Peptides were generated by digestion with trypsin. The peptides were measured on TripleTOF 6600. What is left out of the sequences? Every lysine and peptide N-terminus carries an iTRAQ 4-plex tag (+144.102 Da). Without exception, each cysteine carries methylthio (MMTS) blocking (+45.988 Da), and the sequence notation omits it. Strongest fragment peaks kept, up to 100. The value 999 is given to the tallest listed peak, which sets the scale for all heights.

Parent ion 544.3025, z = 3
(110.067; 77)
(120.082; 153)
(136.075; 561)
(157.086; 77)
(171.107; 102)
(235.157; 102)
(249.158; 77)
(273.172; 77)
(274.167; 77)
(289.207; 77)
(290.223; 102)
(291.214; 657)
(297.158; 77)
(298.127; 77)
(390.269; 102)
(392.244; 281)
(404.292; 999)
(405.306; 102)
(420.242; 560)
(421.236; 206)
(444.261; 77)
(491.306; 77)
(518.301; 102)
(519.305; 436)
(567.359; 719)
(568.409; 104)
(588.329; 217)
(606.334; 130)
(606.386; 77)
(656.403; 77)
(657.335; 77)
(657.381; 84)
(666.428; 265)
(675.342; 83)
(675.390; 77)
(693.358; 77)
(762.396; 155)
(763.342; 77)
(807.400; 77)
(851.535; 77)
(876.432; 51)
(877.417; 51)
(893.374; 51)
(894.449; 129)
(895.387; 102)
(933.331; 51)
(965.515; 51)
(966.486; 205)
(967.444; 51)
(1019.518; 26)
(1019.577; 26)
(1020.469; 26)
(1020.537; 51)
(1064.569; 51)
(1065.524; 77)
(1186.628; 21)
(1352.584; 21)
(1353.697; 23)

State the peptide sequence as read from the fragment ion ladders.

The precursor, m/z 544.3025 with charge state 3+, has neutral mass 1629.886 Da.

The y series is read from the C-terminus and starts from water plus a proton (19.018):
y1 291.214: +272.196 = K(+144.10)
y2 404.292: +113.078 = L/I
y3 567.359: +163.067 = Y
y4 666.428: +99.069 = V
Step from the last y ion to MH+: 964.46 = a stretch that the mass alone does not identify

b series (read from the N-terminus; start 1.007, a proton):
b? 273.172: +272.165 = possibly Q, or A + G, after taking off the terminal +144.10
b? 420.242: +147.070 = F
b? 519.305: +99.063 = V
b? 606.334: +87.029 = S
b? 693.358: +87.024 = S
b? 894.449: +201.091 = possibly N + S
b? 1064.569: +170.120 = possibly A + V, or G + L/I
From the end of the b ladder to the whole peptide (MH+, less water): 548.31 = a stretch that the mass alone does not identify

Across the two ladders, b 894.449 to the complement of y 666.428: 71.02 = A

These steps get as far as [gap 272.165]FVSS[gap 201.091]AVYLK, leaving the gaps open. I and L are not distinguished.

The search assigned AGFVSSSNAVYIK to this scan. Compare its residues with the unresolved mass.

The gap of 272.165 is (itraq4)-AG, calculated 272.161.
The gap of 201.091 is SN, calculated 201.075.
The whole peptide comes to 1629.897 Da, against 1629.886 measured.

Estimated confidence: confident
Fragment assignments: 291.214 [y1], 404.292 [y2], 567.359 [y3], 666.428 [y4], 273.172 [b2], 420.242 [b3], 519.305 [b4], 606.334 [b5], 693.358 [b6], 894.449 [b8], 1064.569 [b10], 588.329 [b5-H2O], 762.396 [b7-H2O], 876.432 [b8-H2O], 877.417 [b8-NH3], 392.244 [a3], 491.306 [a4], 120.082 [immonium F], 136.075 [immonium Y]